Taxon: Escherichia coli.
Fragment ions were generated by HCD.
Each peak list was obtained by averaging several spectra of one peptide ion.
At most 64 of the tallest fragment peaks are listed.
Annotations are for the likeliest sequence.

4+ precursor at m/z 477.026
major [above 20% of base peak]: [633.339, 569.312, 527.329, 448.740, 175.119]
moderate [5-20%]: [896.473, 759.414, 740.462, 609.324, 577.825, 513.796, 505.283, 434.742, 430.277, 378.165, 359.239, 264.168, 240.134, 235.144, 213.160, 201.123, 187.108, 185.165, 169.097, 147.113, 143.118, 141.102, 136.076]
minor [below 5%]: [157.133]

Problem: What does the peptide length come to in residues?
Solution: Length: 17 residues.

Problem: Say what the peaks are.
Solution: [(527.329, "y5"), (569.312, "b10(2+)"), (448.740, "b8(2+)"), (175.119, "y1"), (633.339, "b11(2+)"), (759.414, "b7"), (430.277, "y4"), (264.168, "y5(2+)"), (505.283, "b9(2+)"), (240.134, "int. PAA"), (359.239, "y3"), (896.473, "b8"), (169.097, "int. PA"), (141.102, "int. PA-28")]

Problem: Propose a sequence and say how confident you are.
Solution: VRTPSFAHLQQIPAAIR
Conf.: 0.99

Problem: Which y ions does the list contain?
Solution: y1, y3, y4 and y5.

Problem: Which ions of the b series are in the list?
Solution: b7, b8, b9, b10 and b11.